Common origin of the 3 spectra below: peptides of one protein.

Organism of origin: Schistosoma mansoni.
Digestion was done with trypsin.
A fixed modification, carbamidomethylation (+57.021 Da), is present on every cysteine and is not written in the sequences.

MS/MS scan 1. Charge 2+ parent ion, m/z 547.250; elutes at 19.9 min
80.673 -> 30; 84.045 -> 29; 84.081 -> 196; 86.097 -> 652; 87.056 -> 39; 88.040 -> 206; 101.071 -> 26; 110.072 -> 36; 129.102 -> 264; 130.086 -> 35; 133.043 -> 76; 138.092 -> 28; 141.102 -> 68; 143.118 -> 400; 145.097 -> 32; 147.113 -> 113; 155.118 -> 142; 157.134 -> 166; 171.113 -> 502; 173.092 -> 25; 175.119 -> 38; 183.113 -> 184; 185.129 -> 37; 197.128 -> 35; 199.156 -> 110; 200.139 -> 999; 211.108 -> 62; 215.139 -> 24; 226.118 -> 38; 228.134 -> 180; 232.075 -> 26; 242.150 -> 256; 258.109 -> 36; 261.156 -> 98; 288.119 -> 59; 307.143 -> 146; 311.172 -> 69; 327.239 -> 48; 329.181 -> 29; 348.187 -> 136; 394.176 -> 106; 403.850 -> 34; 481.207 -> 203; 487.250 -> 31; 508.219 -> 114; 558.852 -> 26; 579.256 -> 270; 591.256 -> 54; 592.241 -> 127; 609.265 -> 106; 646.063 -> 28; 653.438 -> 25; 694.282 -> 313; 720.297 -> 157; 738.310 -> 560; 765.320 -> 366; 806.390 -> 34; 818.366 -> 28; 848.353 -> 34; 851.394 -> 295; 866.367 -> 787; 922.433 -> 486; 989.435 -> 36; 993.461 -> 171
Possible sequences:
1. NLTADACSNK (prob. 0.99)
Ion assignments: imm K-NH3 (84.08), imm L/I (86.10), a1 (87.06), imm D (88.04), y1-H2O (129.10), y1-NH3 (130.09), imm C(cam) (133.04), internal TA-CO (145.10), y1 (147.11), internal TA (173.09), internal LT-H2O (197.13), a2 (200.14), b2-NH3 (211.11), internal LT (215.14), b2 (228.13), internal AC (232.08), internal ADA (258.11), y2 (261.16), internal TAD (288.12), b3-H2O (311.17), b3 (329.18), y3 (348.19), y4 (508.22), y5 (579.26), y6 (694.28), y7 (765.32), y8-H2O (848.35), y8 (866.37)
Probably co-isolated: VAAIEQSSCK/2 at m/z 546.77, with b2 (171.11), b3 (242.15), y2 (307.14), y3 (394.18), y4 (481.21), y5 (609.27), y6 (738.31), y7 (851.39), y8 (922.43), y9 (993.46)

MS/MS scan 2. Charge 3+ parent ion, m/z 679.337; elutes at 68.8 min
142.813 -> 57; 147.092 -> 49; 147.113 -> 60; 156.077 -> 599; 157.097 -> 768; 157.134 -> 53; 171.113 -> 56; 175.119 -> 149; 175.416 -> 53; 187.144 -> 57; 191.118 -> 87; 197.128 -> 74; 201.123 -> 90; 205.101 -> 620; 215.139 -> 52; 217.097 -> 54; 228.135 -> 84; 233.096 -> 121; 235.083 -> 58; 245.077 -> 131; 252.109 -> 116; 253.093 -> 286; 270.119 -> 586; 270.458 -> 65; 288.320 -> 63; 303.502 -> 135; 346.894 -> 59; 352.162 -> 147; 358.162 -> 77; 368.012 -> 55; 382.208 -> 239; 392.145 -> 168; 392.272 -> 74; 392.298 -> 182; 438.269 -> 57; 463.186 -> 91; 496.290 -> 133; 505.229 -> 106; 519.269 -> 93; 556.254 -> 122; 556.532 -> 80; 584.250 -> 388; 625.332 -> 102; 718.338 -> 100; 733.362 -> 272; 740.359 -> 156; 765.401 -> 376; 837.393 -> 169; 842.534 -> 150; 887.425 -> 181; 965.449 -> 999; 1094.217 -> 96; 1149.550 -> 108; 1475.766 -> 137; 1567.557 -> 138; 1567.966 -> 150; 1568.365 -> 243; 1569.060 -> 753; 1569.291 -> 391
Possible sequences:
1. TMDVHPGVQLAFDEILNH (prob. 0.99)
Ion assignments: y1 (156.08), internal GV (157.10), a2 (205.10), internal VQ (228.14), b2 (233.10), internal DE (245.08), y2-H2O (252.11), y2-NH3 (253.09), y2 (270.12), internal DVH (352.16), internal DEI (358.16), internal PGVQ (382.21), internal FDE (392.15), internal AFDE (463.19), y4 (496.29), internal FDEI (505.23), a5 (556.25), b5 (584.25), y5 (625.33), y6 (740.36), b8 (837.39), y7 (887.43), b9 (965.45)

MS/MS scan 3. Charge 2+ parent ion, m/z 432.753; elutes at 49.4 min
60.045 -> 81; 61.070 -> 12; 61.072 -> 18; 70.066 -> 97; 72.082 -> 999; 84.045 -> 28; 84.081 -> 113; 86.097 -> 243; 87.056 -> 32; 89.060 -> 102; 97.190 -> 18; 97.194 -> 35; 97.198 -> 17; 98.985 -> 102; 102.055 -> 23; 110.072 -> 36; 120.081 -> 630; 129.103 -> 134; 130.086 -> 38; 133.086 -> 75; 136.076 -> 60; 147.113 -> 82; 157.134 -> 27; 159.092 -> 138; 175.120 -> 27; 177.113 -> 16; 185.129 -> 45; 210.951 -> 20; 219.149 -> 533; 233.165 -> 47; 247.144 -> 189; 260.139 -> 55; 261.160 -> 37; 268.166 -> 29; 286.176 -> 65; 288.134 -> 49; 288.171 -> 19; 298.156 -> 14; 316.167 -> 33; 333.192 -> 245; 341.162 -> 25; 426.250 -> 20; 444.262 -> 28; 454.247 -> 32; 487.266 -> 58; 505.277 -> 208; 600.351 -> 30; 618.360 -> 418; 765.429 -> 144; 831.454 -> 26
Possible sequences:
1. VFLATWK (prob. 0.99)
Ion assignments: imm V (72.08), imm K-NH3 (84.08), imm L/I (86.10), imm F (120.08), y1-H2O (129.10), y1-NH3 (130.09), y1 (147.11), internal LA-CO (157.13), imm W (159.09), internal LA (185.13), a2 (219.15), internal FL-CO (233.17), b2 (247.14), internal TW-CO (260.14), internal FL (261.16), internal LAT-H2O (268.17), internal LAT (286.18), internal TW (288.13), y2-NH3 (316.17), y2 (333.19), y4-H2O (487.27), y4 (505.28), y5-H2O (600.35), y5 (618.36), y6 (765.43)

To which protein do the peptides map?
AP complex subunit beta (A0A3Q0KED0).

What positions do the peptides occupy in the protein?
VFLATWK (881-887), NLTADACSNK (903-912), TMDVHPGVQLAFDEILNH (965-982).

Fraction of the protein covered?
Sequence coverage: 35/982 residues, 4%.